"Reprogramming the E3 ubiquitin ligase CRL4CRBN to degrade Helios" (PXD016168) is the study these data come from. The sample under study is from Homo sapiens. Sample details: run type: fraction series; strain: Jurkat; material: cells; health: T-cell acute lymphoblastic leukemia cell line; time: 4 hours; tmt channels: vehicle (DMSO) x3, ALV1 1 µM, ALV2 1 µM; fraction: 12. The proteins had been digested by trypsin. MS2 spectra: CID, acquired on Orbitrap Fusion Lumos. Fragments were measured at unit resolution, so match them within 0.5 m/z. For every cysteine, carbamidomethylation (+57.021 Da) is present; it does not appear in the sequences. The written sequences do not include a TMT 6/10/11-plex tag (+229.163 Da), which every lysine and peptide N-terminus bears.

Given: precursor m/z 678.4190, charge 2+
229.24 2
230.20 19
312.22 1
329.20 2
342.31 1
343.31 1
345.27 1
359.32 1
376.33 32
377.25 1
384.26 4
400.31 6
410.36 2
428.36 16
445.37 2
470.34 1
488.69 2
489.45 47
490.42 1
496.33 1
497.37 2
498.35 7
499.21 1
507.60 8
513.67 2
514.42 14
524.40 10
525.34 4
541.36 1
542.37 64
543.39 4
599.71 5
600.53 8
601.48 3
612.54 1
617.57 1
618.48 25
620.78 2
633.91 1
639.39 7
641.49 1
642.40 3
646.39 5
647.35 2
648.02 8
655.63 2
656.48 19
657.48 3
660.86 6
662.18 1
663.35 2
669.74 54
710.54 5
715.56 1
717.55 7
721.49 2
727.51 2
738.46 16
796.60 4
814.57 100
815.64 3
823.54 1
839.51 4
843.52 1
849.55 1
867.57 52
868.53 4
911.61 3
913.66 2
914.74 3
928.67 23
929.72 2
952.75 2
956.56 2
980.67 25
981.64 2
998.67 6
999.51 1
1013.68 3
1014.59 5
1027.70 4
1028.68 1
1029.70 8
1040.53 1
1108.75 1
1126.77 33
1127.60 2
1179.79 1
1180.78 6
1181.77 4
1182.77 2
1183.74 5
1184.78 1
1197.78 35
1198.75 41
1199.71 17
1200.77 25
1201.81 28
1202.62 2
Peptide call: PTNPVEIK
Conf.: near certain
Elemental formula: C56[13C]8H108N12[15N]2O17 | Theoretical neutral mass: 1354.8226 Da | Precursor error: +0.6 ppm | Backbone bonds with an ion: 7 of 7 | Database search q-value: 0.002 | Protein: MYND-type zinc finger-containing chromatin reader ZMYND8 (ZMYND8, Q9ULU4) | Position in protein: 638-645 | Species: Homo sapiens | Precursor neutral mass: 1354.823 Da
Ions assigned:
376.33 → y1
377.25 → y1 iso1
400.31 → a2
428.36 → b2
489.45 → y2
490.42 → y2 iso1
514.42 → a3
524.40 → b3-H2O
542.37 → b3
543.39 → b3 iso1
600.53 → y3-H2O
618.48 → y3
639.39 → b4
669.74 → precursor-H2O++
710.54 → a5
717.55 → y4
721.49 → b5-NH3
738.46 → b5
796.60 → y5-H2O
814.57 → y5
815.64 → y5 iso1
839.51 → a6
867.57 → b6
868.53 → b6 iso1
911.61 → y6-NH3
928.67 → y6
929.72 → y6 iso1
980.67 → b7
981.64 → b7 iso1
1029.70 → y7